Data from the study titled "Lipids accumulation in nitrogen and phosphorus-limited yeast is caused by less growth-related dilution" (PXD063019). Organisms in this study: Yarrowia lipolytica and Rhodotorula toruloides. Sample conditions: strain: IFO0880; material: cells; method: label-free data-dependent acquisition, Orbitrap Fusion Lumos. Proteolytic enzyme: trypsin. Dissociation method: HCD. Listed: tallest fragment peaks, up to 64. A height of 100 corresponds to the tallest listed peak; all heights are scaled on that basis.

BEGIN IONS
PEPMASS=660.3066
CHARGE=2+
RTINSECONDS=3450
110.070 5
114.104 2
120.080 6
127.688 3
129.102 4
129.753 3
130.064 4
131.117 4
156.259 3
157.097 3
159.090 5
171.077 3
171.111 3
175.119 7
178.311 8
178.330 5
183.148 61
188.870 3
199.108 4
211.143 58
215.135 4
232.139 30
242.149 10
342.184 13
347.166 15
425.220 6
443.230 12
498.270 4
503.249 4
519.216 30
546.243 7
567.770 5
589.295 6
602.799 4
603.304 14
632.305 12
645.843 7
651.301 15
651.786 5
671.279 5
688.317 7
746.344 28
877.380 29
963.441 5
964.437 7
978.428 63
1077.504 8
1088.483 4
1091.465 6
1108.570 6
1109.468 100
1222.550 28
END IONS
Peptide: PLMTMNIGDDGR
Estimated confidence: confident, 99%
Other candidates: none found
Theoretical neutral mass: 1318.6010 Da; Error: -1.7 ppm; Explained intensity: 78%; Cleavages seen: 10 of 11; Source protein: Pentafunctional AROM polypeptide (FGENESH: predicted gene_5.443, A0A0K3CEP5); Species: Rhodotorula toruloides; Neutral mass: 1318.599 Da
Ion assignments: 175.119 y1, 232.139 y2, 347.166 y3, 519.216 y5, 632.305 y6, 746.344 y7, 877.380 y8, 978.428 y9, 1109.468 y10, 1222.550 y11, 211.143 b2, 342.184 b3, 443.230 b4, 688.317 b6, 1088.483 b10, 1091.465 y10-H2O, 425.220 b4-H2O, 671.279 b6-NH3, 183.148 a2, 651.301 parent-H2O++, 651.786 parent-NH3++, 171.111 internal IG